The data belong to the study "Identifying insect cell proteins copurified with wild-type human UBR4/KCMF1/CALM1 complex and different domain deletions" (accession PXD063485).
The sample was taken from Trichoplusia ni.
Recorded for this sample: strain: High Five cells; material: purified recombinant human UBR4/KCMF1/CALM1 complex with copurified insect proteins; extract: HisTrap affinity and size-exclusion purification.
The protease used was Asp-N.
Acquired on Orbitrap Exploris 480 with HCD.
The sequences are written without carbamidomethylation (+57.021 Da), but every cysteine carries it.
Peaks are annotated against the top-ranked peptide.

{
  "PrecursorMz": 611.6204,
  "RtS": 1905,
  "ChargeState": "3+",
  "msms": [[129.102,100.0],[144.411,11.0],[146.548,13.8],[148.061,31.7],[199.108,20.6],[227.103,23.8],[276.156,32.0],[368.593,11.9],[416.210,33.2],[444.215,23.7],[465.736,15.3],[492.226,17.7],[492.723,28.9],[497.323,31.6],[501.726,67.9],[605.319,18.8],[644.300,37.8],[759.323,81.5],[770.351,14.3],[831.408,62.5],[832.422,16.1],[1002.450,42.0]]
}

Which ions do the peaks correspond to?
y1	148.061
int. PE-CO	199.108
int. PE	227.103
y2	276.156
y7(2+)	416.210
b8(2+)	444.215
y4	492.226
b9-H2O(2+)	492.723
b9(2+)	501.726
y5	605.319
b6	644.300
b7	759.323
b14-H2O(2+)	770.351
y7	831.408
b9	1002.450

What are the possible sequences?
{"DERGSVDKDPELSEKE": "very high, 99%"}